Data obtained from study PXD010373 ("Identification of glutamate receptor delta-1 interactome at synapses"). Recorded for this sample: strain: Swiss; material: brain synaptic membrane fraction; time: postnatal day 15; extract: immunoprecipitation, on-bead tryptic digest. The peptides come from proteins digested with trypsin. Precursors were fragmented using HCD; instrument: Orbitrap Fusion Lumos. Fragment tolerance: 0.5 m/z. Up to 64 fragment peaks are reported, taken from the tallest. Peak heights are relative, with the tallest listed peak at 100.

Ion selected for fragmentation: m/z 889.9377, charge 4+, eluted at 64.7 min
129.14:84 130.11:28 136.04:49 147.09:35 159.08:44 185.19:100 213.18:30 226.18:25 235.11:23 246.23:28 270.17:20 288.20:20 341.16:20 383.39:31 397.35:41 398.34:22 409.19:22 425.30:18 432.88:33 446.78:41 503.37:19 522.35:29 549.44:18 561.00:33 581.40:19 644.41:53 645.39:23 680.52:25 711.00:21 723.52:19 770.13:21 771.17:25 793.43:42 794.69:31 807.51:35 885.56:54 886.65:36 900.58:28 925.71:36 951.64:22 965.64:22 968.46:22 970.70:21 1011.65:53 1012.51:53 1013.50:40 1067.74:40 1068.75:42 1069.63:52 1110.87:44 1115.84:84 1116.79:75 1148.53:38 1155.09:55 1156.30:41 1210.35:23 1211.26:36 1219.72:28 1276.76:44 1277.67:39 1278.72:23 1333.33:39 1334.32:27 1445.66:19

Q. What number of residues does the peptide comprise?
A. It has 31 residues.

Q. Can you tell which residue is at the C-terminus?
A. Lysine (K)

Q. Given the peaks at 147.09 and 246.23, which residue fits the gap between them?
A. The peaks are 99.14 apart, matching valine (V) with residue mass 99.07.

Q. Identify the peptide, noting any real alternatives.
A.
* LVKEGEHVIDQGDDGDNFYVIDRGTFDIYVK	0.99

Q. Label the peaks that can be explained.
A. 147.09: y1 +K | 246.23: y2 +V | 409.19: y3 +Y | 522.35: y4 +I | 885.56: y7 +TFD | 925.71: y15(2+) | 1011.65: y17(2+) +GD | 1155.09: y20(2+) +GDD | 1276.76: y22(2+) +DQ | 1333.33: y23(2+) +I | 213.18: b2 +LV | 341.16: b3 +K | 793.43: b7 | 397.35: b7(2+) | 446.78: b8(2+) +V | 503.37: b9(2+) +I | 561.00: b10(2+) +D | 711.00: b13(2+) +QGD | 1012.51: b27(3+) | 129.14: y1-H2O | 1210.35: y21-H2O(2+) | 185.19: a2 | 1115.84: y29(3+) or b20(2+) | 136.04: imm. Y | 886.65: y7 M+1

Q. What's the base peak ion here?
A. m/z: 185.19 | Ion: a2 | Description: the first 2 residues (LV), charge 1+, minus CO

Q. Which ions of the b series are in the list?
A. b2, b3, b7, b8, b9, b10, b13 and b27.

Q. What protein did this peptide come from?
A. cAMP-dependent protein kinase type II-beta regulatory subunit (Prkar2b, P31324), residues 172 to 202.